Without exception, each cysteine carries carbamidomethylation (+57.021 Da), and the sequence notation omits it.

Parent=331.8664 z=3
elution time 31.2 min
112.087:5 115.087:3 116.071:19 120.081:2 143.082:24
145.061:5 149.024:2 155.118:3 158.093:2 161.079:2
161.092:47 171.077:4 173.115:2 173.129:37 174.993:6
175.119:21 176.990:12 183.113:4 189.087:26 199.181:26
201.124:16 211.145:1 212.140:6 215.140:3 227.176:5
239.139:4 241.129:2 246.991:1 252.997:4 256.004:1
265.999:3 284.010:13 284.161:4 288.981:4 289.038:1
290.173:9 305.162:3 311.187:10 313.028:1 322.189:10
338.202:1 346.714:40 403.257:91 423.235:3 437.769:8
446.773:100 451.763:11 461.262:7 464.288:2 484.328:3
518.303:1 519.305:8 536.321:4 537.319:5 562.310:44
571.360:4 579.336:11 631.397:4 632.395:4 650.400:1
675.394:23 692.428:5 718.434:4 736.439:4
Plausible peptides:
  TSLITRFR (0.99)
Chemical formula: C44H76N14O12
Mass error: +0.7 ppm
Matched intensity: 75%
Cleavages seen: 6 of 7
Precursor neutral mass: 992.577 Da
Stretches of unproven order: T5-R6
Interpreted peaks:
mz,ion
175.12,y1 +R
322.19,y2 +F
579.34,y4 +TR
290.17,y4²⁺
692.43,y5 +I
346.71,y5²⁺
403.26,y6²⁺ +L
446.77,y7²⁺ +S
189.09,b2 +TS
158.09,y1-NH3
305.16,y2-NH3
461.26,y3-NH3
562.31,y4-NH3
675.39,y5-NH3
338.20,y5-NH3²⁺
437.77,y7-H2O²⁺
171.08,b2-H2O
284.16,b3-H2O
161.09,a2
173.13,SL-CO internal
183.11,SL-H2O internal
199.18,LI-CO internal
201.12,SL internal
215.14,IT internal
227.18,LI internal
484.33,LITR internal
112.09,R-NH3 immonium
120.08,F immonium

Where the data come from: Sampled organism(s): Homo sapiens. The proteins were cleaved with trypsin. Fragmented by HCD.